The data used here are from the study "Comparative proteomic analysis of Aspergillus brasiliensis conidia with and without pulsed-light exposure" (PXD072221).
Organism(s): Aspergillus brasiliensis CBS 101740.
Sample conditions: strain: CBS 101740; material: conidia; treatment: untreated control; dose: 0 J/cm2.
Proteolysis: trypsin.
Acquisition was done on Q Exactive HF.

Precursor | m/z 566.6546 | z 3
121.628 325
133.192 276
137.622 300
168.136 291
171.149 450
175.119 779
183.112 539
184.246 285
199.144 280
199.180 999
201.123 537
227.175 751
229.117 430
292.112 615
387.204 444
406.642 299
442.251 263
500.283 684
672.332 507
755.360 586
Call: LLVVVELLM[+15.9949]GDIPDR
How sure: probable, 90%
PTMs: oxidation on M9 | Precursor mass error: -0.8 ppm | Cleavages seen: 4 of 14 | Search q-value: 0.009 | Order not shown by the fragments: V3-M9, G10-D11, I12-D14
Assigned peaks:
121.628 325 unknown
133.192 276 unknown
137.622 300 unknown
168.136 291 unknown
171.149 450 int(VV-CO)
175.119 779 y1
183.112 539 unknown
184.246 285 unknown
199.144 280 int(VV)
199.180 999 a2
201.123 537 int(VE-CO)
227.175 751 b2
229.117 430 int(VE)
292.112 615 unknown
387.204 444 unknown
406.642 299 unknown
442.251 263 unknown
500.283 684 y4
672.332 507 y6
755.360 586 unknown